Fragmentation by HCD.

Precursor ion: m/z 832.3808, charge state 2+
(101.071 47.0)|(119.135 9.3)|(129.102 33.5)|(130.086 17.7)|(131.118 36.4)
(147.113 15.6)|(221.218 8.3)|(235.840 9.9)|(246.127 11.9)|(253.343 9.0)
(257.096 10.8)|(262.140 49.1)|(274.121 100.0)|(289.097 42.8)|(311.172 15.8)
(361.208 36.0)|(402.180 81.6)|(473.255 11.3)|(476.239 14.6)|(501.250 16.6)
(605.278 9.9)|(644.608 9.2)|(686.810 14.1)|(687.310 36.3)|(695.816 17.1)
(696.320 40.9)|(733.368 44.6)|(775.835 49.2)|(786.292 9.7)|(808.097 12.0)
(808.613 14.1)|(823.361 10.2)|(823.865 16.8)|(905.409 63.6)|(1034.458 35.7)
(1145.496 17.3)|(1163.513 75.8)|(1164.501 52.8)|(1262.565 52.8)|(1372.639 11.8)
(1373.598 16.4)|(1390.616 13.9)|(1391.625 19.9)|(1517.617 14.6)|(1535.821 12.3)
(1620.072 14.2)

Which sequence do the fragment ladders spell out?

With a charge of 2+, the precursor at m/z 832.3808 amounts to 1662.747 Da as a neutral molecule.

y ions read from the C-terminal end; the starting point is water plus a proton (19.018):
y1 147.113: +128.095 = K
y2 262.140: +115.027 = D
y3 361.208: +99.068 = V
y4 476.239: +115.031 = D
y5 605.278: +129.039 = E
y6 733.368: +128.090 = K
y8 905.409: +172.041 = a mass that would fit D + G
y9 1034.458: +129.049 = E
y10 1163.513: +129.055 = E
y11 1262.565: +99.052 = V
y12 1390.616: +128.051 = Q
What is left from the last y ion to MH+: 273.14 = an unassigned stretch

The b series goes from the N-terminus, and its starting value is a proton (1.007):
b2 274.121: +273.114 = a mass that would fit C(+57.02) + L/I, or S + W
b3 402.180: +128.059 = Q
b4 501.250: +99.070 = V

So far the sequence reads [gap 273.114]QVEE[gap 172.041]KEDVDK, with masses in place of the unread parts.

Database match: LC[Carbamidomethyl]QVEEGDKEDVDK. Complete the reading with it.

The gap of 273.114 is LC[Carbamidomethyl], calculated 273.115.
The gap of 172.041 is GD, calculated 172.048.
Its calculated mass is 1662.741 Da, and the precursor gives 1662.747.

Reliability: 0.99
Ion assignments:
147.11	y1+
262.14	y2+
361.21	y3+
476.24	y4+
605.28	y5+
733.37	y6+
905.41	y8+
1034.46	y9+
1163.51	y10+
1262.57	y11+
1390.62	y12+
695.82	y12++
775.84	y13++
274.12	b2+
402.18	b3+
501.25	b4+
1517.62	b13+
129.10	y1-H2O+
130.09	y1-NH3+
1145.50	y10-H2O+
1372.64	y12-H2O+
1373.60	y12-NH3+
686.81	y12-H2O++
687.31	y12-NH3++
246.13	a2+
473.26	a4+
823.36	p-H2O++
823.87	p-NH3++
289.10	int(C[Carbamidomethyl]Q)
101.07	immonium Q
1391.63	y12+ 13C